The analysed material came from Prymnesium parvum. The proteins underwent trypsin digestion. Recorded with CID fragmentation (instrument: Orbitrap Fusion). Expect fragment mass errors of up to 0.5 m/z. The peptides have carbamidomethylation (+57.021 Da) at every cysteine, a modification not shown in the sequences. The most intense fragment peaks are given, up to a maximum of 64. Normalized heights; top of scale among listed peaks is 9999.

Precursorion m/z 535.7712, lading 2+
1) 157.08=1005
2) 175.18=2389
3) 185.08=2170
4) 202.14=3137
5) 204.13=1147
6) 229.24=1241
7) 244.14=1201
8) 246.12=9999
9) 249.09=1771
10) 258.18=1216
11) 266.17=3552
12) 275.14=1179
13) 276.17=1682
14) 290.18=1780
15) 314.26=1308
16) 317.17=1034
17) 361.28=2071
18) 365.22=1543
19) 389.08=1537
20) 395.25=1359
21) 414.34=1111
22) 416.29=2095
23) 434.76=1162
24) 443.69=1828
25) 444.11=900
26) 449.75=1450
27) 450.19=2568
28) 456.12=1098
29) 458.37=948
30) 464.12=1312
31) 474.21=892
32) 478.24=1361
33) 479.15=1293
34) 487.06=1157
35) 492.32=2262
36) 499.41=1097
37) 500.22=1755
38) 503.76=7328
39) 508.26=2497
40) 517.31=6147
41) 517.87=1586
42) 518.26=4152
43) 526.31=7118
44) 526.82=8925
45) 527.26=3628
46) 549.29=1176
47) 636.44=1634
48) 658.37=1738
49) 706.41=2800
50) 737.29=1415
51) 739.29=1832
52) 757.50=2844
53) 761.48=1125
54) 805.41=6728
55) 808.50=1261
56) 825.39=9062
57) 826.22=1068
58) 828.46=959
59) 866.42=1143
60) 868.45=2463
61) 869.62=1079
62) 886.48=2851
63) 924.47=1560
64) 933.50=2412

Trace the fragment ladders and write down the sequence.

The precursor ion (m/z 535.7712, charge 2+) has a neutral mass of 1069.528 Da.

y ladder as read from the C-terminus, with water plus a proton (19.018) as the base:
y1 175.18: +156.16 = R
y2 246.12: +70.94 = A
y3 361.28: +115.16 = D
y4 508.26: +146.98 = perhaps F, or M(+15.99)
y6 706.41: +198.15 = a gap that fits P + T, or V + V (order open)
y7 805.41: +99.00 = V
y8 933.50: +128.09 = K/Q
From the last y ion up to MH+: 137.04 = H

The b series goes from the N-terminus, and its starting value is a proton (1.007):
b2 266.17: +265.16 = a gap that fits H + K/Q (order open)
b3 365.22: +99.05 = V
b 825.39: +460.17 = an unresolved gap
What remains between the final b ion and the whole peptide (MH+, less water)? 227.13 = a gap that fits A + R, or K/Q + V, or L/I + N (order open)

That gives H(K/Q)V<198.15><146.98>DAR; these steps do not settle the rest.

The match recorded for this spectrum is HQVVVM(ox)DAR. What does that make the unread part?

198.15: VV, 198.137 by calculation
146.98: M(ox), 147.035 by calculation
Whole peptide: calculated 1069.534 Da, measured 1069.528.

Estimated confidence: near certain, 99%
Fragment annotation: 246.12 y2, 825.39 b7, 526.82 prec-H2O^2+, 805.41 y7, 266.17 b2, 706.41 y6, 508.26 y4, 933.50 y8, 175.18 y1, 361.28 y3, 249.09 b2-NH3, 365.22 b3, 826.22 b7 isotope